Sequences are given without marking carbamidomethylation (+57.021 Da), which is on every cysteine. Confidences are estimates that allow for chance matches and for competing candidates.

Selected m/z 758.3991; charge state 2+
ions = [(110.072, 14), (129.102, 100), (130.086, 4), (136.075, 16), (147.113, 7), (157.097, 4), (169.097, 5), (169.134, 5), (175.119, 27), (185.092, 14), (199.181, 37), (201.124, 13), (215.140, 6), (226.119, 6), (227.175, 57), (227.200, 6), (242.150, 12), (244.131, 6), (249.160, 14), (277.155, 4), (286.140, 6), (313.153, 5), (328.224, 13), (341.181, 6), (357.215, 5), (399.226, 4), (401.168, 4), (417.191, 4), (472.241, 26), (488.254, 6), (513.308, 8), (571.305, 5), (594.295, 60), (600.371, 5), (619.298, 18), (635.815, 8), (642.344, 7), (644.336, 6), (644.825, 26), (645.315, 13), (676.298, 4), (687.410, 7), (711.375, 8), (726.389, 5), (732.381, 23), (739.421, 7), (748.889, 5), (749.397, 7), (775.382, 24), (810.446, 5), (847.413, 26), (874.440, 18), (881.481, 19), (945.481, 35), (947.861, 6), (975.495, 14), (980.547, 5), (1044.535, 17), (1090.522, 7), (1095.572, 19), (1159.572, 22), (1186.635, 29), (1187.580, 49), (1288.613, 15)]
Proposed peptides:
1. DLKDVAVVEQM[Oxidation]PR - fairly high, 95%
PTMs: oxidation on M11 | Calculated mass: 1514.7763 Da | Error: +4.9 ppm | Intensity explained: 30% | Bond coverage: 8 of 12 | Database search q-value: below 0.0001 | Protein match: Translation initiation factor IF-3 (infC, Q1DES4) | Residues: 153-165 | Taxon: Myxococcus xanthus | Neutral mass: 1514.784 Da | Order not shown by the fragments: D1-L2, E9-P12
Annotated peaks: {"175.12": "y1", "201.12": "a2", "286.14": "int DVA", "357.22": "b3", "472.24": "b4", "571.31": "b5", "635.82": "y11-17^2", "642.34": "b6", "644.34": "y11^2", "676.30": "y5", "711.38": "y6-64", "726.39": "prec-64^2", "749.40": "prec-18^2", "775.38": "y6", "810.45": "y7-64", "874.44": "y7", "881.48": "y8-64", "945.48": "y8", "980.55": "y9-64", "1044.54": "y9", "1095.57": "y10-64", "1159.57": "y10"}
Likely co-fragmented peptide: LLTPDKDLGQCVR (2+), giving b2 227.18, b3 328.22, y5 619.30, y6 732.38, y8 975.50, y9 1090.52, y10 1187.58

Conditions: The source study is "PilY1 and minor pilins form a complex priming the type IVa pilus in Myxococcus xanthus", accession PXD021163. Source organism: Myxococcus xanthus DK 1622. Sample details: strain: DK1622 derivative. Proteolysis was carried out with trypsin. Mass spectrometer: Q Exactive.